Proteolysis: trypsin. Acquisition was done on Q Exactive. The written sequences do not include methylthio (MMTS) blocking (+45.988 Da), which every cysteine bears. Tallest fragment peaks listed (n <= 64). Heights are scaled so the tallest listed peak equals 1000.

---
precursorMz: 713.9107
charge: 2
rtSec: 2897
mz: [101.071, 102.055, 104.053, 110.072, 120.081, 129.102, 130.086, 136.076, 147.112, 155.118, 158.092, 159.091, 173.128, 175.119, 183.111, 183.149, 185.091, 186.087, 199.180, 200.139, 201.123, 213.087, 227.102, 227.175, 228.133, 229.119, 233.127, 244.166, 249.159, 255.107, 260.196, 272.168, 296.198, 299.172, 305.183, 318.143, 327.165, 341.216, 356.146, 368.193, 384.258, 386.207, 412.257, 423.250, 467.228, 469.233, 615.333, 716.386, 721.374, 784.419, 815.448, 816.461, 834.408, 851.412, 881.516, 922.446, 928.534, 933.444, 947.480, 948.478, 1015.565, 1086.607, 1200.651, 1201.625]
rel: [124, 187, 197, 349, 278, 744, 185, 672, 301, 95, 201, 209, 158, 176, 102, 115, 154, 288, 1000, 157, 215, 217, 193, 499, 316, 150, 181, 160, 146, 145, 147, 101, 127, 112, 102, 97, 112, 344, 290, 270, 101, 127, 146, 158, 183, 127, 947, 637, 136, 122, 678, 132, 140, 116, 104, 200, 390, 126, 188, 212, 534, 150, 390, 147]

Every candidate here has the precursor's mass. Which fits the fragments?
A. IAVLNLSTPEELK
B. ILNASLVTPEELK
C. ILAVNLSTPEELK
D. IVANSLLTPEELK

Option B: ILNASLVTPEELK. For the b and y ions, the match counts are 4 for A, 12 for B, 6 for C and 4 for D.

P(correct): 0.99
Peak assignments: 102.055 = Imm-E; 129.102 = y1-H2O+; 130.086 = y1-NH3+; 147.112 = y1+; 158.092 = int NA-CO; 173.128 = int SL-CO; 183.111 = int SL-H2O; 186.087 = int NA; 199.180 = a2+; 200.139 = int LN-CO; 201.123 = int SL; 227.102 = int PE; 227.175 = b2+; 228.133 = int LN; 260.196 = y2+; 299.172 = int LNA; 341.216 = b3+; 356.146 = int PEE; 384.258 = a4+; 412.257 = b4+; 615.333 = y5+; 716.386 = y6+; 815.448 = y7+; 928.534 = y8+; 1015.565 = y9+; 1086.607 = y10+; 1200.651 = y11+